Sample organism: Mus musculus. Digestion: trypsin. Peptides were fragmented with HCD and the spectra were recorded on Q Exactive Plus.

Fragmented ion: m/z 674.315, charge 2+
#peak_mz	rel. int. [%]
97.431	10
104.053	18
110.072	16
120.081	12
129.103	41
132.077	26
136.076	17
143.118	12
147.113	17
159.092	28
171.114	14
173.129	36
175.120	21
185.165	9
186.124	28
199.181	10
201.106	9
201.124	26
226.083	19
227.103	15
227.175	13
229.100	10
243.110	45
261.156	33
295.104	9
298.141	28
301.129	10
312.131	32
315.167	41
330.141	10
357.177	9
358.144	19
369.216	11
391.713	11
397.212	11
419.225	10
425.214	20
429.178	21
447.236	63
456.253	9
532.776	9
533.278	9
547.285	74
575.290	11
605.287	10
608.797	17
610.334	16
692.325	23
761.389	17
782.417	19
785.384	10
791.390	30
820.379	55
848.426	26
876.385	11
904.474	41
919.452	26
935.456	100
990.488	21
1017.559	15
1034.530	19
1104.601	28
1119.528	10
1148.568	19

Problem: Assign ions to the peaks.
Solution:
175.120  y1 +R
547.285  y5
820.379  y8 +GTD
919.452  y9 +V
990.488  y10 +A
1119.528  y11 +E
608.797  y12++ +P
229.100  b2 +MP
358.144  b3 +E
429.178  b4 +A
201.106  a2
298.141  int(PEA)
357.177  int(EAVG)
397.212  int(PEAV)
104.053  immonium M

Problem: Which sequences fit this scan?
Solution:
- MPEAVGTDPSTSR: 99%
Another precursor seems to contribute: NQSIIVSGESGAGK (2+), giving y1 147.113, b2 243.110, b3 330.141, y5 419.225, y7 605.287, y8 692.325, y9 791.390, y10 904.474, y11 1017.559